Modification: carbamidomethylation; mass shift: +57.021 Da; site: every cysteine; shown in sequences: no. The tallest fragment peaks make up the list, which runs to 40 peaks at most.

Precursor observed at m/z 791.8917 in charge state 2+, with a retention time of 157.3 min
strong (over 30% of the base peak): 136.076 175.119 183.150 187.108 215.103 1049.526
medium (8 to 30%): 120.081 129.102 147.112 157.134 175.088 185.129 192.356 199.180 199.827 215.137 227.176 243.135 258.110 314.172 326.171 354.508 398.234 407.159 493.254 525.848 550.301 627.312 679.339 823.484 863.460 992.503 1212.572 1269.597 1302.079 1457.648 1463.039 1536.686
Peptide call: DVVGYGEALELFDR (prob. 0.99)
Chemical formula: C71H107N17O24; Monoisotopic mass: 1581.7675 Da; Intensity explained: 69%; Bonds covered: 9 of 13; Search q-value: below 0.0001; Residues whose order the peaks leave open: D1-V2, A8-L9, L11-D13
What each peak is: y1 = 175.119 | y4 = 550.301 | y5 = 679.339 | y7 = 863.460 | y8 = 992.503 | y9 = 1049.526 | y10 = 1212.572 | y11 = 1269.597 | b2 = 215.103 | b3 = 314.172 | a2 = 187.108 | int AL-CO = 157.134 | int AL = 185.129 | int LE-CO = 215.137 | int LE = 243.135 | int GEA = 258.110 | int GYGE = 407.159 | F immonium = 120.081 | Y immonium = 136.076

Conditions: The study covers Candida albicans and Proteus mirabilis HI4320. The protease here was trypsin. The mass spectrometer was Q Exactive HF.